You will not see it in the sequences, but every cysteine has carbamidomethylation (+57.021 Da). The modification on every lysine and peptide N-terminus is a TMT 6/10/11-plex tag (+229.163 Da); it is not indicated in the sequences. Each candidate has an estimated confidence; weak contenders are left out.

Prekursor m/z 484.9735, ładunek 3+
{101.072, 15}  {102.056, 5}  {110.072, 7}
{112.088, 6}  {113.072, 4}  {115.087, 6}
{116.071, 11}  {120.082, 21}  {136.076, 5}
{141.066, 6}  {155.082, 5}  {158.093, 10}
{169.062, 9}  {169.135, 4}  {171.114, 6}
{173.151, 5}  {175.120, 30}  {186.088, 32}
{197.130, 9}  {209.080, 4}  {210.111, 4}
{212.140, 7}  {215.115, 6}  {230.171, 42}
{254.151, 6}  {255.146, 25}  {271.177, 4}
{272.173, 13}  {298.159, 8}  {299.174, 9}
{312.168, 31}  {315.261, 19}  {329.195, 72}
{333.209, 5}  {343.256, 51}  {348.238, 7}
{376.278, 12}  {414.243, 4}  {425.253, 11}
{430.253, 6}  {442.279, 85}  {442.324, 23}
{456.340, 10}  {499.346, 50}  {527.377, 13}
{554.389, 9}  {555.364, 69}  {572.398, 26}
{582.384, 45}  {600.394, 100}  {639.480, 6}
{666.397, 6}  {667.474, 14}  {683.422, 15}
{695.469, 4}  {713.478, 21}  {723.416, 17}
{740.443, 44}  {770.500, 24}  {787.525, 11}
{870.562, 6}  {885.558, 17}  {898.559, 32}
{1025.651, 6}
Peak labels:
  175.120 y1
  272.173 y2
  329.195 y3
  442.279 y4
  555.364 y5
  683.422 y6
  740.443 y7
  343.256 b1
  442.324 b2
  499.346 b3
  600.394 b4
  713.478 b5
  770.500 b6
  898.559 b7
  158.093 y1-NH3
  255.146 y2-NH3
  312.168 y3-NH3
  425.253 y4-NH3
  666.397 y6-NH3
  723.416 y7-NH3
  582.384 b4-H2O
  695.469 b5-H2O
  315.261 a1
  572.398 a4
  870.562 a7
  155.082 int. GP
  171.114 int. LG
  186.088 int. GQ
  299.174 int. LGQ
  101.072 imm. Q
  112.088 imm. R-NH3
  230.171 tag ion
Best hit: IVGTLGQILGPR (confidence 99%)
PTMs: only the fixed ones | Elemental formula: C63[13C]4H118N17[15N]O17 | Precursor mass error: -2.8 ppm | Intensity explained: 79% | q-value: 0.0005 | Protein: Large ribosomal subunit protein uL1 (rplA, Q0K603) | Position in protein: 123-134 | Measured neutral mass: 1451.899 Da | Order taken from the database: none

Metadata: Material from Cupriavidus necator H16 was analysed. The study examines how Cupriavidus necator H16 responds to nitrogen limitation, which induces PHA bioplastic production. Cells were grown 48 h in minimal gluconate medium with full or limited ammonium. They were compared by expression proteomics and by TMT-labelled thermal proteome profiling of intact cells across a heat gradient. Experimental condition: strain: H16; material: cells. Protease used: trypsin. The peptides were measured on Q Exactive. These are deconvoluted peaks, so an ion of higher charge, the precursor included, can appear at its 1+ m/z.